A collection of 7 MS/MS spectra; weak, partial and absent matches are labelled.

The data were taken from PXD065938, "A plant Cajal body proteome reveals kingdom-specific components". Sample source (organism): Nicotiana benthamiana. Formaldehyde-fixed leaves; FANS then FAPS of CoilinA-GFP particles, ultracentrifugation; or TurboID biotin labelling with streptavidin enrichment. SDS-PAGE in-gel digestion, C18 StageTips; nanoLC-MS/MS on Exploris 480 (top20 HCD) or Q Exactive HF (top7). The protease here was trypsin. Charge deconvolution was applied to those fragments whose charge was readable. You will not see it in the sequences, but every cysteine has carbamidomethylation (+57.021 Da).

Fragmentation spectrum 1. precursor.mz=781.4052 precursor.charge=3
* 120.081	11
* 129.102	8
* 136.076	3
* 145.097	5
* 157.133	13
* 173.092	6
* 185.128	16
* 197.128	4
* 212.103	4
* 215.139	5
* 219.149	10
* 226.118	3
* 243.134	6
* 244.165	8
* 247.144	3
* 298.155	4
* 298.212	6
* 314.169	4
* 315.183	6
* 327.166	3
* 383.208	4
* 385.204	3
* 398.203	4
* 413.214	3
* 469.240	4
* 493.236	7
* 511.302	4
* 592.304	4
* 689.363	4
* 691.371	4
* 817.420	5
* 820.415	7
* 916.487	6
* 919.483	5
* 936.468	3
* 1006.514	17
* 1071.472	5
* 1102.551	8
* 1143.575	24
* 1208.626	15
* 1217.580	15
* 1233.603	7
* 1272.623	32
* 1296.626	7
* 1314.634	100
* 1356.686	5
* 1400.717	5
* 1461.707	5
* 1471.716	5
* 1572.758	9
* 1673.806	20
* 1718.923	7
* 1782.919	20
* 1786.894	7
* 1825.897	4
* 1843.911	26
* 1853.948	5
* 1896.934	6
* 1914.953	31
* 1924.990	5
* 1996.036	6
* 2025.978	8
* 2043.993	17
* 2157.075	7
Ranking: {"ALLEAGLTTDNVHSVEVVGSSSR selected as M+1": "99%"}
Annotated peaks: [(157.133, "a2"), (185.128, "b2"), (197.128, "internal-LT-H2O"), (215.139, "internal-LT"), (243.134, "internal-LE"), (298.212, "b3"), (314.169, "internal-LEA"), (493.236, "y5"), (592.304, "y6"), (691.371, "y7"), (820.415, "y8"), (919.483, "y9"), (1006.514, "y10"), (1143.575, "y11"), (1356.686, "y13"), (1471.716, "y14"), (1572.758, "y15"), (1673.806, "y16"), (1786.894, "y17"), (1825.897, "y18-H2O"), (1843.911, "y18"), (1896.934, "y19-H2O"), (1914.953, "y19"), (2025.978, "y20-H2O"), (2043.993, "y20"), (2157.075, "y21")]

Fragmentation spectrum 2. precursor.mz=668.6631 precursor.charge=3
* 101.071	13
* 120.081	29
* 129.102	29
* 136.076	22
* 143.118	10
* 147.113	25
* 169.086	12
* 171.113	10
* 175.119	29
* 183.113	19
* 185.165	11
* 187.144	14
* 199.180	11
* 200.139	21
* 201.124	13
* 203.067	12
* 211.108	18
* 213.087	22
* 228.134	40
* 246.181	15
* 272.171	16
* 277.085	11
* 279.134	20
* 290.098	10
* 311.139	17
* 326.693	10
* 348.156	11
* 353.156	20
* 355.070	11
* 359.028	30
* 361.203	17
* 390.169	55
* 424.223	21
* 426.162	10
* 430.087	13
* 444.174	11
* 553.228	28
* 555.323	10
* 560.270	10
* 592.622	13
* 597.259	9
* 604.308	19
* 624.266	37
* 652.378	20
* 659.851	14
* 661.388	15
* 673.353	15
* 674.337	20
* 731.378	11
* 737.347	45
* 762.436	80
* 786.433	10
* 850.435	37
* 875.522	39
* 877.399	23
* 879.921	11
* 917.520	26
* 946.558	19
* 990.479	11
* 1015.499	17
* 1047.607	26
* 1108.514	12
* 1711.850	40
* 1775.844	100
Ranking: {"LNPDEDKQNVLLAGM[+15.9949]SDK selected as M+1": "90%"}
Annotated peaks: [(101.071, "imm. Q"), (129.102, "y1-H2O"), (147.113, "y1"), (200.139, "a2"), (211.108, "b2-NH3"), (228.134, "b2"), (553.228, "y5"), (560.270, "y15^3"), (592.622, "y16^3"), (624.266, "y6"), (673.353, "y7-CH4SO"), (737.347, "y7"), (786.433, "y8-CH4SO"), (850.435, "y8"), (879.921, "y16-NH3^2"), (1711.850, "y16-CH4SO"), (1775.844, "y16")]

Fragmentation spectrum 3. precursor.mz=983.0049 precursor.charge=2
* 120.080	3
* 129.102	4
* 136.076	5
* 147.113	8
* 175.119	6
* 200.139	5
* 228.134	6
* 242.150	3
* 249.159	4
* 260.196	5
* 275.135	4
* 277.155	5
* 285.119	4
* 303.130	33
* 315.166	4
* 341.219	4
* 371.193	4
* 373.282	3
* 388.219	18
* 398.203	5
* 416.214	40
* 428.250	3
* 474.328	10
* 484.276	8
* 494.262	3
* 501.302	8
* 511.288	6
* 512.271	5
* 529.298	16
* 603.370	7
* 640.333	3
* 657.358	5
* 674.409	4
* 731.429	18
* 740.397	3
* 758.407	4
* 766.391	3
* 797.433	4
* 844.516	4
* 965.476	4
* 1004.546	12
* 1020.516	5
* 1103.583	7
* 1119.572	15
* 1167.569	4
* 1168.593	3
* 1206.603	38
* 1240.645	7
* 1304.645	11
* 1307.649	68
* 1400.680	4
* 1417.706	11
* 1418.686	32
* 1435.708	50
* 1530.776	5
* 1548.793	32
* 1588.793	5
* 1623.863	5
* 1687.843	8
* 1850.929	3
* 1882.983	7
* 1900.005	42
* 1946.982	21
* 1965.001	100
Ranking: {"TSNLLQTSDCLGAETLIK selected as M+1": "99%"}
Annotated peaks: [(129.102, "y1-H2O"), (147.113, "y1"), (200.139, "internal-NL-CO"), (228.134, "internal-NL"), (242.150, "internal-LQ"), (260.196, "y2"), (275.135, "a3"), (285.119, "b3-H2O"), (303.130, "b3"), (315.166, "internal-SNL"), (341.219, "internal-NLL"), (371.193, "internal-LGAE"), (373.282, "y3"), (388.219, "a4"), (398.203, "b4-H2O"), (416.214, "b4"), (428.250, "internal-SNLL"), (474.328, "y4"), (494.262, "y9-NH3^2"), (501.302, "a5"), (511.288, "b5-H2O"), (512.271, "b5-NH3"), (529.298, "b5"), (603.370, "y5"), (640.333, "b6-NH3"), (657.358, "b6"), (674.409, "y6"), (731.429, "y7"), (740.397, "b7-H2O"), (758.407, "b7"), (766.391, "y14-NH3^2"), (844.516, "y8"), (1004.546, "y9"), (1119.572, "y10"), (1206.603, "y11"), (1307.649, "y12"), (1417.706, "y13-H2O"), (1418.686, "y13-NH3"), (1435.708, "y13"), (1530.776, "y14-H2O"), (1548.793, "y14")]

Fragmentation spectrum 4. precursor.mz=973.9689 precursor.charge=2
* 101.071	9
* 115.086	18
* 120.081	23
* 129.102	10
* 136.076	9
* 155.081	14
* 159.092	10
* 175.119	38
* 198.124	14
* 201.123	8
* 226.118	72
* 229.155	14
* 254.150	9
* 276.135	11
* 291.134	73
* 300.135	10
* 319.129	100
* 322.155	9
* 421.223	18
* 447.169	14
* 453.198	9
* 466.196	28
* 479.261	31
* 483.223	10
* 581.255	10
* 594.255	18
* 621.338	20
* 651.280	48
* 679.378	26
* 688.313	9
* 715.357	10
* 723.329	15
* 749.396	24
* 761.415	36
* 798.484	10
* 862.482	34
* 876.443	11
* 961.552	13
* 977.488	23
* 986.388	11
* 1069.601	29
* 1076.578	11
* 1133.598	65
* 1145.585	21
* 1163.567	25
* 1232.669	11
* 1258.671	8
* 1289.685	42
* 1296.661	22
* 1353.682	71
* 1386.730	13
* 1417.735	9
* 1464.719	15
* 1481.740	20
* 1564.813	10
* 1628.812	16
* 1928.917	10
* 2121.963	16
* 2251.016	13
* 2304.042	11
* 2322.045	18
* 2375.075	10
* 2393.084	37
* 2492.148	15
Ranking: {"[+26.0157]-EYFQGYGDVLQTVVM[+15.9949]R": "90%"}
Annotated peaks: [(101.071, "imm. Q"), (120.081, "imm. F"), (136.076, "imm. Y"), (175.119, "y1"), (201.123, "internal-TV"), (276.135, "internal-FQ"), (291.134, "a2"), (319.129, "b2"), (322.155, "y2"), (421.223, "y3"), (466.196, "b3"), (594.255, "b4"), (621.338, "y5"), (651.280, "b5"), (749.396, "y6"), (798.484, "y7-CH4SO"), (862.482, "y7"), (961.552, "y8"), (986.388, "b8"), (1069.601, "y10-CH4SO"), (1076.578, "y9"), (1133.598, "y10"), (1232.669, "y11-CH4SO"), (1289.685, "y12-CH4SO"), (1296.661, "y11"), (1353.682, "y12"), (1417.735, "y13-CH4SO"), (1464.719, "y13-NH3"), (1481.740, "y13"), (1564.813, "y14-CH4SO"), (1628.812, "y14")]

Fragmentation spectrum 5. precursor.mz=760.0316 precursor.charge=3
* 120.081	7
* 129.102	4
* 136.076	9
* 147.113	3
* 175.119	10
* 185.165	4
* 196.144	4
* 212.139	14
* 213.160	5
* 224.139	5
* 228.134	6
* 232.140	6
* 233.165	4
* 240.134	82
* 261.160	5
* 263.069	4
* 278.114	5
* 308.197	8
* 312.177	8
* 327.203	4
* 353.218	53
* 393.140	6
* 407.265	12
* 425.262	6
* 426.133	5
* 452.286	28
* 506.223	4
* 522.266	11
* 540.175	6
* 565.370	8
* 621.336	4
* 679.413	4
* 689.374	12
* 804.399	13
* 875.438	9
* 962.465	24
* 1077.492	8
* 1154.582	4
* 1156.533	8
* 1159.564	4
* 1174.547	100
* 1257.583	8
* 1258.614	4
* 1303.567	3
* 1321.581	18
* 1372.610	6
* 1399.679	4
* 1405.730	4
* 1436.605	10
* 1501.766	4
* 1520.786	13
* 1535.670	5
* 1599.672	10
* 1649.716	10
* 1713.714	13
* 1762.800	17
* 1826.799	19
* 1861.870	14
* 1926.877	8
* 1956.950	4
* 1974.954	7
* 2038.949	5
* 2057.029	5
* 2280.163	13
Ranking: {"[+26.0157]-VNIVINYDM[+15.9949]PDSADTYLHR": "90%"}
Annotated peaks: [(136.076, "imm. Y"), (175.119, "y1"), (185.165, "internal-IV-CO"), (212.139, "a2"), (213.160, "internal-IV"), (228.134, "internal-NI"), (240.134, "b2"), (263.069, "internal-DM[+15.9949]"), (278.114, "internal-NY"), (312.177, "y2"), (327.203, "internal-NIV"), (353.218, "b3"), (393.140, "internal-NYD"), (425.262, "y3"), (426.133, "internal-YDM[+15.9949]"), (452.286, "b4"), (506.223, "internal-INYD"), (540.175, "internal-NYDM[+15.9949]"), (565.370, "b5"), (679.413, "b6"), (689.374, "y5"), (804.399, "y6"), (875.438, "y7"), (962.465, "y8"), (1077.492, "y9"), (1156.533, "y10-H2O"), (1174.547, "y10"), (1257.583, "y11-CH4SO"), (1303.567, "y11-H2O"), (1321.581, "y11"), (1372.610, "y12-CH4SO"), (1436.605, "y12"), (1535.670, "y13-CH4SO"), (1599.672, "y13"), (1649.716, "y14-CH4SO"), (1713.714, "y14"), (1762.800, "y15-CH4SO"), (1826.799, "y15"), (1861.870, "y16-CH4SO"), (1974.954, "y17-CH4SO"), (2038.949, "y17")]

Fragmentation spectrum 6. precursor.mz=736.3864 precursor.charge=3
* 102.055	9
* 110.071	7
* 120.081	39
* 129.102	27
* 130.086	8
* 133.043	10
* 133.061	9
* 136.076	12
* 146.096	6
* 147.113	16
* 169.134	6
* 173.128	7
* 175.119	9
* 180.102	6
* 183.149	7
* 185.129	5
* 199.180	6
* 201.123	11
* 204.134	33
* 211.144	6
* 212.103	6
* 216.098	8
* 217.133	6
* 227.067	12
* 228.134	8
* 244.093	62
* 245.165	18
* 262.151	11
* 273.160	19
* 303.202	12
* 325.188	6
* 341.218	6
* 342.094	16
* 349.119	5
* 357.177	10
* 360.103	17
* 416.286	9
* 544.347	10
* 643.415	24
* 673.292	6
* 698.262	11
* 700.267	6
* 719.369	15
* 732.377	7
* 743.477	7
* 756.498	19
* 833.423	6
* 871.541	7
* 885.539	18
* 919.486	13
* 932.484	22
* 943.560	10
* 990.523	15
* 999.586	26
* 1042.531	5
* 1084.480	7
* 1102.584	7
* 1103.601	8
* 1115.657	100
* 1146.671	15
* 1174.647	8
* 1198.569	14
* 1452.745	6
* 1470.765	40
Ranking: {"NIEVVDDISMGYQALLLWK": "35%", "LEHLPENVVAIASLTQSDNR selected as M+1": "35%"}
The evidence is split between these peptides.
Annotated peaks (top candidate): [(102.055, "imm. E"), (129.102, "y1-H2O"), (130.086, "y1-NH3"), (136.076, "imm. Y"), (147.113, "y1"), (228.134, "b2"), (357.177, "b3"), (743.477, "y6"), (871.541, "y7")]

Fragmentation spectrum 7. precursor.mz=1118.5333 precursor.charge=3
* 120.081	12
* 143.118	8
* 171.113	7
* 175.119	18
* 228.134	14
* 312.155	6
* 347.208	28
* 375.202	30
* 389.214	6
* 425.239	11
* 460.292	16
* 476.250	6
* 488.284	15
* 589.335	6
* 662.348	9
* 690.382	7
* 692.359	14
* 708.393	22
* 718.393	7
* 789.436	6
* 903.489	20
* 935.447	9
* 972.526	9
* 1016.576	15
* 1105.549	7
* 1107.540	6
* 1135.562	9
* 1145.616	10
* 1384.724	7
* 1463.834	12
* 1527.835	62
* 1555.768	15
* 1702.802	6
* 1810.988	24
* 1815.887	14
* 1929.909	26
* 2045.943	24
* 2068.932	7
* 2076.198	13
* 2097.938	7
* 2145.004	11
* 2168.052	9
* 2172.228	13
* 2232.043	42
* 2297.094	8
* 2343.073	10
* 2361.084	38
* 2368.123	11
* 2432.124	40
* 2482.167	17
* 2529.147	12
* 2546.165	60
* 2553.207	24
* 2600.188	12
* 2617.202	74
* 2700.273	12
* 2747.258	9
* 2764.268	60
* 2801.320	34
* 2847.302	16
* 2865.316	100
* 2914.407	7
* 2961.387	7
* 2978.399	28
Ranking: {"GIGFITFANAESVDDLM[+15.9949]GDTHELGGSTIVVDR selected as M+1": "80%", "GIGFITFAN[+0.9840]AESVDDLM[+15.9949]GDTHELGGSTIVVDR": "10%"}
The extra dalton could be deamidation or an isotope peak.
Annotated peaks (top candidate): [(120.081, "imm. F"), (143.118, "a2"), (171.113, "b2"), (175.119, "y1"), (228.134, "b3"), (347.208, "a4"), (375.202, "b4"), (389.214, "y3"), (460.292, "a5"), (488.284, "b5"), (589.335, "b6"), (692.359, "y13^2"), (718.393, "b7-H2O"), (903.489, "y9"), (1016.576, "y10"), (1145.616, "y11"), (1555.768, "y15"), (1702.802, "y16"), (1815.887, "y17"), (2045.943, "y19"), (2145.004, "y20"), (2168.052, "y21-CH4SO"), (2232.043, "y21"), (2297.094, "y22-CH4SO"), (2343.073, "y22-H2O"), (2361.084, "y22"), (2368.123, "y23-CH4SO"), (2432.124, "y23"), (2482.167, "y24-CH4SO"), (2529.147, "y24-NH3"), (2546.165, "y24"), (2553.207, "y25-CH4SO"), (2600.188, "y25-NH3"), (2617.202, "y25"), (2700.273, "y26-CH4SO"), (2747.258, "y26-NH3"), (2764.268, "y26"), (2801.320, "y27-CH4SO"), (2847.302, "b28-H2O"), (2865.316, "b28"), (2914.407, "y28-CH4SO"), (2961.387, "y28-NH3"), (2978.399, "y28")]